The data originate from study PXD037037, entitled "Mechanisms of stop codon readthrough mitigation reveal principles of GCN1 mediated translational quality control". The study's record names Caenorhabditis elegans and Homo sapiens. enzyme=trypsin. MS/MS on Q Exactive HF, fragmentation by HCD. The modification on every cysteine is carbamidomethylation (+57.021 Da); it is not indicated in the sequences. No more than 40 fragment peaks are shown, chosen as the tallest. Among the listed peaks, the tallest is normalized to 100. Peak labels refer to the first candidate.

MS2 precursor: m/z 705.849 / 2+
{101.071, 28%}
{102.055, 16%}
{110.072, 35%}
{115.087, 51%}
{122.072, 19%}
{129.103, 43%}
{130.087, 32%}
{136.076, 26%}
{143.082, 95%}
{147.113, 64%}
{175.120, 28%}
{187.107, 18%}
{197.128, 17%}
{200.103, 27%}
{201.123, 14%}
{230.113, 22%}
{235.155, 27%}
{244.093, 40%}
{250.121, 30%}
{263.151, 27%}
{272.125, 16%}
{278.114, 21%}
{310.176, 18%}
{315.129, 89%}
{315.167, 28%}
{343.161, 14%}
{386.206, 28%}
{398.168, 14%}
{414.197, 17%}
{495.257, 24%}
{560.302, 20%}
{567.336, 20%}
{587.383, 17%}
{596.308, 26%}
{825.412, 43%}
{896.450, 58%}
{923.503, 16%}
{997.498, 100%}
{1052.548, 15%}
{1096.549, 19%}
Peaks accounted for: 147.113 y1; 310.176 y2; 495.257 y4; 596.308 y5; 825.412 y7; 896.450 y8; 997.498 y9; 1096.549 y10; 143.082 b2; 200.103 b3; 315.129 b4; 414.197 b5; 129.103 y1-H2O; 130.087 y1-NH3; 115.087 a2; 386.206 a5; 201.123 VT internal; 230.113 TQ internal; 244.093 AGD internal; 272.125 GDV internal; 343.161 AGDV internal; 101.071 Imm-Q; 136.076 Imm-Y
Possible peptides:
1) AAGDVTATQTNAYK | 99%
Elemental formula: C59H95N17O23 | Bond coverage: 10 of 13 | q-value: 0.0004 | Protein: LAMP family protein lmp-1 (lmp-1, Q11117) | Precursor neutral mass: 1409.683 Da | Residues whose order the peaks leave open: T8-Q9, N11-A12